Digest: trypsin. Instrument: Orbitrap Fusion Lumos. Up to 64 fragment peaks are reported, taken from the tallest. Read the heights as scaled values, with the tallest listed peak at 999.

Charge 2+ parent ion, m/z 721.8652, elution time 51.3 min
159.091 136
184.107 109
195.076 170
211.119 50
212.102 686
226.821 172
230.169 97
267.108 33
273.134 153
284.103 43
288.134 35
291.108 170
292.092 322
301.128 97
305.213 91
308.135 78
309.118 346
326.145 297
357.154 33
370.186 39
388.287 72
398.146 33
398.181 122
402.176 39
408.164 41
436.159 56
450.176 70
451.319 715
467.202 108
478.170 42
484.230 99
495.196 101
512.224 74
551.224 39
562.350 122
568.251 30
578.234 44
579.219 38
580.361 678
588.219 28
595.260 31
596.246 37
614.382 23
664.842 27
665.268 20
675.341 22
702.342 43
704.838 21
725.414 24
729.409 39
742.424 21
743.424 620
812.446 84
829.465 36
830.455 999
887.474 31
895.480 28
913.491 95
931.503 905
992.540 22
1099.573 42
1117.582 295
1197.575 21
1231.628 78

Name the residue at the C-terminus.
K, that is, lysine.

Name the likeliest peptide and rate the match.
NPNWTSYEK(tmtpro)
ID confidence: 99%
Other contenders: n/a

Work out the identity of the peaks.
159.09 -> imm. W | 184.11 -> a2 | 195.08 -> b2-17 | 212.10 -> b2 | 273.13 -> internal NW-28 | 288.13 -> internal WT | 301.13 -> internal NW | 305.21 -> intact tag | 308.14 -> b3-18 | 309.12 -> b3-17 | 326.15 -> b3 | 398.18 -> internal PNW | 402.18 -> internal NWT | 451.32 -> y1 | 484.23 -> a4 | 495.20 -> b4-17 | 512.22 -> b4 | 562.35 -> y2-18 | 580.36 -> y2 | 595.26 -> b5-18 | 596.25 -> b5-17 | 664.84 -> y8^2+ | 725.41 -> y3-18 | 743.42 -> y3 | 812.45 -> y4-18 | 830.46 -> y4 | 913.49 -> y5-18 | 931.50 -> y5 | 1099.57 -> y6-18 | 1117.58 -> y6 | 1231.63 -> y7

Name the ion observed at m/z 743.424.
The ion at m/z 743.424 is y3, corresponding to the last 3 residues (YEK), charge 1+.